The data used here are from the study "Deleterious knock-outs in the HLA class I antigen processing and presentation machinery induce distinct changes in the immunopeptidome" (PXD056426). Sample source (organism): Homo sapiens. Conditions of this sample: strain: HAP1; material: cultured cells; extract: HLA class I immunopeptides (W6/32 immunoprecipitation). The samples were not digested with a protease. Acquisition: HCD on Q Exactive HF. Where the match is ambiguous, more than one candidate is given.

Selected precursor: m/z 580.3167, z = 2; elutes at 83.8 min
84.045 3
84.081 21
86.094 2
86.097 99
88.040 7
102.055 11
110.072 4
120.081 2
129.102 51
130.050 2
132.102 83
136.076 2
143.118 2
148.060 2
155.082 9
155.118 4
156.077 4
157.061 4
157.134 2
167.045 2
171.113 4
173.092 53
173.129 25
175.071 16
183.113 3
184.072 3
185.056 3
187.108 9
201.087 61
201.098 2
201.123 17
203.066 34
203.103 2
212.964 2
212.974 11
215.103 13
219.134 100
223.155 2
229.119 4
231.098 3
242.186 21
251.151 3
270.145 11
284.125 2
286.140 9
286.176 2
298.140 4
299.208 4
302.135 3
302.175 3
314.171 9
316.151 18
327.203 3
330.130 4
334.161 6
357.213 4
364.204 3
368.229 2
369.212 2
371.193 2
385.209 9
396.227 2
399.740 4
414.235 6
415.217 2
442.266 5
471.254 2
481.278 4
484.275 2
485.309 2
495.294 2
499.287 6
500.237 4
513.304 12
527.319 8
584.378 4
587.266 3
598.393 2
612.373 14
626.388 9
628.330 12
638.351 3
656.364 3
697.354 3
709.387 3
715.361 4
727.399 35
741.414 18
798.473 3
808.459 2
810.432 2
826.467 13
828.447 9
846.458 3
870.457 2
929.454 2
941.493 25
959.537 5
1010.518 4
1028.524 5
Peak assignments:
imm E-H2O 84.045
imm K-NH3 84.081
imm L/I 86.097
imm D 88.040
imm E 102.055
y1 132.102
GL-CO internal 143.118
GL internal 171.113
a2 173.092
DS-CO internal 175.071
DS-H2O internal 185.056
DV-CO internal 187.108
b2 201.087
y2-H2O 201.123
DS internal 203.066
DV internal 215.103
y2 219.134
LD internal 229.119
LK internal 242.186
VDS-H2O internal 284.125
GLD internal 286.140
a3 286.176
LKG internal 299.208
VDS internal 302.135
b3 314.171
y3-H2O 316.151
DVD internal 330.130
y3 334.161
b7 2+ 364.204
GLDV internal 385.209
KGLD internal 414.235
y4-H2O 415.217
b4 442.266
b9 2+ 471.254
b5-H2O 481.278
b5 499.287
a6 584.378
b6 612.373
b7-H2O 709.387
b7 727.399
a8 798.473
b8-H2O 808.459
b8 826.467
y8-H2O 828.447
y8 846.458
b9 941.493
y9 959.537
b10-H2O 1010.518
b10 1028.524
Peptide call: AELKGLDVDSL
Probability: 99%
Modified residues: none
Chemical formula: C50H86N12O19
Monoisotopic mass: 1158.6132 Da
Explained intensity: 74%
Protein's organism: Homo sapiens
Measured neutral mass: 1158.619 Da
Order taken from the database: A1-E2